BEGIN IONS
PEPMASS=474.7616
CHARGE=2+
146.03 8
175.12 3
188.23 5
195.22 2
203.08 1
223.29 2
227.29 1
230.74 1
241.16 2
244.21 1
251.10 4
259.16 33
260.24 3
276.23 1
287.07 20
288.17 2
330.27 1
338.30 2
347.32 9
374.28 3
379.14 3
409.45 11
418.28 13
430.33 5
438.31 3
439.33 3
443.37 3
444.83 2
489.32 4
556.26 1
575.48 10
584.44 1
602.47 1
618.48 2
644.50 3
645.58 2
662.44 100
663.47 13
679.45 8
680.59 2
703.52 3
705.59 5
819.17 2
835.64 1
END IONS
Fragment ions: no assignments
Ranking: unidentified
Observed mass: 947.509 Da

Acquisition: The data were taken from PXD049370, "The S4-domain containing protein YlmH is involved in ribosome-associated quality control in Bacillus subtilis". Sample source (organism): Bacillus subtilis subsp. subtilis str. 168. Sample details: strain: 168; material: cells; medium: LB; extract: anti-FLAG affinity pull-down, in-gel tryptic digest. The proteins were cleaved with trypsin. Measured on Q Exactive Plus. Low-resolution MS/MS; allow 0.5 m/z on fragment masses.